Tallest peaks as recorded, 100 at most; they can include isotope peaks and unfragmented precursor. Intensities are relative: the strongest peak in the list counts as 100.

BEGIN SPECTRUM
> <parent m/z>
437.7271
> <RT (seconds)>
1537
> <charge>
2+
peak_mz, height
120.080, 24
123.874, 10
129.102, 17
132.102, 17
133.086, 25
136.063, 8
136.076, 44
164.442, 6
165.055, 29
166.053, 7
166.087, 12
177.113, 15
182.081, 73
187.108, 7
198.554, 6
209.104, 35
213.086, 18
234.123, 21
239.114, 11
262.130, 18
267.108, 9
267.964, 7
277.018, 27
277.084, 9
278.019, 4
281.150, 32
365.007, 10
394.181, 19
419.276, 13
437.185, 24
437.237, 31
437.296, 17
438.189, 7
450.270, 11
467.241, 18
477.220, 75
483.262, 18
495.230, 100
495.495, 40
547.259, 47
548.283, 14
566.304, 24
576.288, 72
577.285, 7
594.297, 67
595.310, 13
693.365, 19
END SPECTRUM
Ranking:
1. HAANTVVY (99%)
Molecular formula: C39H59N11O12; Monoisotopic mass: 873.4345 Da; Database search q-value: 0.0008; Protein: WD repeat-containing protein 82 (WDR82, Q6UXN9); Protein's organism: Homo sapiens; Precursor neutral mass: 873.440 Da; Order not fixed by the main ion series: H1-A2
Peak assignments:
495.230 → b5
477.220 → b5-18
182.081 → y1
576.288 → b6-18
594.297 → b6
136.076 → imm(Y)
209.104 → b2
281.150 → y2
566.304 → a6
693.365 → b7
394.181 → b4
262.130 → b3-18
595.310 → y5
239.114 → b5-18^2+

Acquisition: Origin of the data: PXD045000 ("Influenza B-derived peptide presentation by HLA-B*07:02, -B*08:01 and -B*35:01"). The sample is from Homo sapiens. Sample conditions: strain: C1R.B*35:01; material: B-lymphoblastoid cells; genotype: transfected with HLA-B*35:01; treatment: uninfected; extract: HLA class I peptides immunopurified with W6/32 antibody; fraction: pool 9. Protease digestion: not performed. Instrument of acquisition: Q Exactive.